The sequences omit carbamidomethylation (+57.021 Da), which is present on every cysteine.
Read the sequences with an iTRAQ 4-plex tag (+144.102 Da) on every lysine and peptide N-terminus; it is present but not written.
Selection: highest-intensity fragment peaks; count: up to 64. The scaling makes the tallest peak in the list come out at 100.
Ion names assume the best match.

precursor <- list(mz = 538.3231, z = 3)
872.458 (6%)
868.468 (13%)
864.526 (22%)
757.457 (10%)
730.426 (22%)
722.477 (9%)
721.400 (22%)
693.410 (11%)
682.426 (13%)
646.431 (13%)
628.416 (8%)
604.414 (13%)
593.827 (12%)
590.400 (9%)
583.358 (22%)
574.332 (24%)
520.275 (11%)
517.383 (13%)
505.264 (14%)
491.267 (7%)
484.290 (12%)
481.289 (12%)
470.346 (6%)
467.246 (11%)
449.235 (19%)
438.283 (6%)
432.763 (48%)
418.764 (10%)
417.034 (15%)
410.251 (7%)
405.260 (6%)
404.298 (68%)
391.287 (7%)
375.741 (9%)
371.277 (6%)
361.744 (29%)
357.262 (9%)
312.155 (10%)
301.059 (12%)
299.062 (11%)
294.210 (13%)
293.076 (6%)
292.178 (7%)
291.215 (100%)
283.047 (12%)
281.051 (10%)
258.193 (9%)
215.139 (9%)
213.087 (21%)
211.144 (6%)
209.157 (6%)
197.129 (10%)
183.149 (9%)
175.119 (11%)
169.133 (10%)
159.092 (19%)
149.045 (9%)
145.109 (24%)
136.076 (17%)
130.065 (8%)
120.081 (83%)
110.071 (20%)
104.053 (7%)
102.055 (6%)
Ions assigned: 291.215 (y1); 404.298 (y2); 517.383 (y3); 646.431 (y4); 258.193 (b1); 574.332 (b5); 721.400 (b6); 868.468 (b7); 628.416 (y4-H2O); 693.410 (a6); 102.055 (imm(E)); 120.081 (imm(F)); 145.109 (tag ion)
Likeliest peptide: LTSAGFFVELLK, 0.99
PTMs: only the fixed ones
Calculated mass: 1611.9480 Da
Mass error: -0.3 ppm
Intensity explained: 39%
Species: Mus musculus

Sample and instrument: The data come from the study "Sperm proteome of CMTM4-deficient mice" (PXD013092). The origin of the sample is Mus musculus. Sample conditions: material: sperm; itraq mix: Cmtm4 knockout and wild type. Protease for the digest: trypsin. MS instrument: Q Exactive.